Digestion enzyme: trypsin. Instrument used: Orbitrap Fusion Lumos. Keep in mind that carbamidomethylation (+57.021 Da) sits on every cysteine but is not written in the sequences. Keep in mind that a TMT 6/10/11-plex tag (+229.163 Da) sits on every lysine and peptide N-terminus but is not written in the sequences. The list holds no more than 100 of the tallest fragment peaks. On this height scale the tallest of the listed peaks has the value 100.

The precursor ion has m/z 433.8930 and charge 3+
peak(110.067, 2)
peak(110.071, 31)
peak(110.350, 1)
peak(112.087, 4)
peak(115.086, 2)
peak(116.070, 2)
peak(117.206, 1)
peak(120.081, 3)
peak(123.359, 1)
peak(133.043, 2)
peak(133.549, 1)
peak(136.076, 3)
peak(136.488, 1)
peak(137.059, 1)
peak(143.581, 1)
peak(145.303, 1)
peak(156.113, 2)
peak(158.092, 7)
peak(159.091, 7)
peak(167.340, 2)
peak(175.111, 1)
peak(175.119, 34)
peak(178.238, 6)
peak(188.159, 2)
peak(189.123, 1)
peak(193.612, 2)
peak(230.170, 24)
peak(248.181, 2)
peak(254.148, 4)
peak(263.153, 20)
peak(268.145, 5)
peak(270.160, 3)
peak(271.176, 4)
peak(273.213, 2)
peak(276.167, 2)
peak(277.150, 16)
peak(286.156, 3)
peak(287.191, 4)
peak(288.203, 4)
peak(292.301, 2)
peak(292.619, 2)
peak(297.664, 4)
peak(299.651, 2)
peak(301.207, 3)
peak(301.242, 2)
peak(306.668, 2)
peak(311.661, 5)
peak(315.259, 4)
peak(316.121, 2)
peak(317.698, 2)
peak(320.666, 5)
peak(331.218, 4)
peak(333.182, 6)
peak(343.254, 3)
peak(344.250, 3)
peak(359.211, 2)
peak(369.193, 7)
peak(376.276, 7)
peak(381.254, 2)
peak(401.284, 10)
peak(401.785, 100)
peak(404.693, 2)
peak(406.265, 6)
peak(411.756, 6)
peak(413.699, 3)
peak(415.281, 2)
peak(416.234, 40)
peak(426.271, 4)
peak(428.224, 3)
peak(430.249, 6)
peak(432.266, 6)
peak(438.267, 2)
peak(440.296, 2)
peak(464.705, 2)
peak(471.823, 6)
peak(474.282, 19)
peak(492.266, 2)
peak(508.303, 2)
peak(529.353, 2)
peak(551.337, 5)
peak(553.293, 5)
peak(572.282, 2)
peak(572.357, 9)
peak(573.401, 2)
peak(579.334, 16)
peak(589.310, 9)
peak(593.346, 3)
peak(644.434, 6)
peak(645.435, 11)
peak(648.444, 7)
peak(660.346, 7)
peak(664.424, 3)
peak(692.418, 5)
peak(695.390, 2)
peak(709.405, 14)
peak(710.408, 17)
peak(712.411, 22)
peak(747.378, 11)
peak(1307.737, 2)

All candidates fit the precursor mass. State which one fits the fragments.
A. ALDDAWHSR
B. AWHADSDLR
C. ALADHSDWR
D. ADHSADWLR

The answer is ADHSADWLR, option D. Matched b and y ion counts: 2 for A, 4 for B, 2 for C and 12 for D.

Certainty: 0.99
Labelled peaks: 110.071 (imm(H)) | 112.087 (imm(R-NH3)) | 158.092 (y1-NH3+) | 159.091 (imm(W)) | 175.119 (y1+) | 230.170 (whole tag) | 268.145 (b3-H2O++) | 271.176 (y2-NH3+) | 273.213 (a1+) | 277.150 (b3++) | 286.156 (y4-H2O++) | 288.203 (y2+) | 301.207 (b1+) | 311.661 (b4-H2O++) | 320.666 (b4++) | 404.693 (b6-H2O++) | 413.699 (b6++) | 416.234 (b2+) | 474.282 (y3+) | 553.293 (b3+) | 572.282 (y4-NH3+) | 589.310 (y4+) | 660.346 (y5+) | 747.378 (y6+)